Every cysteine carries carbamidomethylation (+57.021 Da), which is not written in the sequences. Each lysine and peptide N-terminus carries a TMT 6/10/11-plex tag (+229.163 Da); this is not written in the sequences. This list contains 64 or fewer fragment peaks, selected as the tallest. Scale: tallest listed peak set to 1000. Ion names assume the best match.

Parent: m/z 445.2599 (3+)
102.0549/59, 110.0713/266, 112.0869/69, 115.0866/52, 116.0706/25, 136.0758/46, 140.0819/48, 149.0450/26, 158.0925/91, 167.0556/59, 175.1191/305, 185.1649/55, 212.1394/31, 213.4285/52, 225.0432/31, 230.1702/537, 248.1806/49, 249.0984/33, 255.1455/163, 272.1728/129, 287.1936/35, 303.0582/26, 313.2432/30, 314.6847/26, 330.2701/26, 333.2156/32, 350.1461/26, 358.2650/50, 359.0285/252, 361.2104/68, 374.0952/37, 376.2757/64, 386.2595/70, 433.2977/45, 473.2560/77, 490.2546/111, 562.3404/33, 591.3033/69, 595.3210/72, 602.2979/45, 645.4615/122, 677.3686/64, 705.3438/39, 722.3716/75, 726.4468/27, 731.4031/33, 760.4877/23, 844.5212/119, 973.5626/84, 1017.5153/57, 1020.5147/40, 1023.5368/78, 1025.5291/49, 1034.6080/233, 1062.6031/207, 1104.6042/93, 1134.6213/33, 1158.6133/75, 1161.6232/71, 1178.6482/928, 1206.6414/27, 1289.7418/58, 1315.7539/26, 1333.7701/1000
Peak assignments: 175.12 is y(1) +R, 272.17 is y(2) +P, 844.52 is y(5) +TNK, 973.56 is y(6) +E, 361.21 is b(1) +M, 490.25 is b(2) +E, 591.30 is b(3) +T, 705.34 is b(4) +N, 1062.60 is b(5) +K, 158.09 is y(1)-NH3, 255.15 is y(2)-NH3, 726.45 is y(4)-NH3, 333.22 is a(1), 1034.61 is a(5), 1333.77 is parent, 102.05 is immonium E, 112.09 is immonium R-NH3, 230.17 is tag ion
Possible peptides:
1. METNKPR [confident]
Modifications: only the fixed ones
Elemental formula: C51[13C]8H102N14[15N]2O16S
Calculated monoisotopic mass: 1332.7590 Da
Matched intensity: 49%
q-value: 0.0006
From protein: ATP-dependent RNA helicase DHX29 (DHX29, Q7Z478)
Location: 482-488
Measured neutral mass: 1332.758 Da
Order not shown by the fragments: none

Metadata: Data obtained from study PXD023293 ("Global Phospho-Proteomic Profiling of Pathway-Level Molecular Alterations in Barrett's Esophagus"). The analysed material came from Homo sapiens. The sample: material: esophageal biopsy; multiplexed: Barrett's esophagus, paired adjacent normal and non-Barrett's control biopsies. The protein sample was treated with trypsin for digestion. For these measurements the instrument was Q Exactive HF-X. Fragments with a clear isotope pattern were recalculated as singly charged ions.